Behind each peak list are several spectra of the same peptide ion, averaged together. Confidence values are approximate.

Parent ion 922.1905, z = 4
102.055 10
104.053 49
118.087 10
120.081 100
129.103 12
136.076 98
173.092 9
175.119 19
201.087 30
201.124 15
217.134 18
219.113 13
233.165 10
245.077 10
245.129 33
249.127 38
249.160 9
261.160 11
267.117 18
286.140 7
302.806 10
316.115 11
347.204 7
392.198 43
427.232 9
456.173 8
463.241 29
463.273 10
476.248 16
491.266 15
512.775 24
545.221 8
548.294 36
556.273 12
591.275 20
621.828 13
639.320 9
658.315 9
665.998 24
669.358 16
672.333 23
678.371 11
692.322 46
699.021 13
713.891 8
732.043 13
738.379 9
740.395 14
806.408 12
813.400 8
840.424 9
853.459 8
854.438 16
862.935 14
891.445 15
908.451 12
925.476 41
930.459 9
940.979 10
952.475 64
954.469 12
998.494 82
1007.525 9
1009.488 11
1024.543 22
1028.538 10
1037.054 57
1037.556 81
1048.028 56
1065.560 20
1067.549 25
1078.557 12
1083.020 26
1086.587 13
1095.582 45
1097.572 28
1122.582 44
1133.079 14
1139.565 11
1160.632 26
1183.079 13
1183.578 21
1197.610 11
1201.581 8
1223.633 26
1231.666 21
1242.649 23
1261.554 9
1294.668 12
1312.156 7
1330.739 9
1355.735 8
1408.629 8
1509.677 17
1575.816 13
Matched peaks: 118.087 (y1 +V), 249.127 (y2 +M), 1408.629 (y13), 1509.677 (y14 +T), 427.232 (b5), 556.273 (b6 +E), 669.358 (b7 +I), 740.395 (b8 +A), 908.451 (b10-H2O), 1007.525 (b11-H2O), 1078.557 (b12-H2O), 286.140 (internal N(deam)AV), 316.115 (internal DEA), 102.055 (immonium E), 104.053 (immonium M), 120.081 (immonium F), 136.076 (immonium Y)
Match: LGGAQEIAN(deam)AVAFLASDEAAYITGETLHVN(deam)GGMYMV
Match probability: 60%

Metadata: Biological source: Escherichia coli. The experiment used HCD for fragmentation.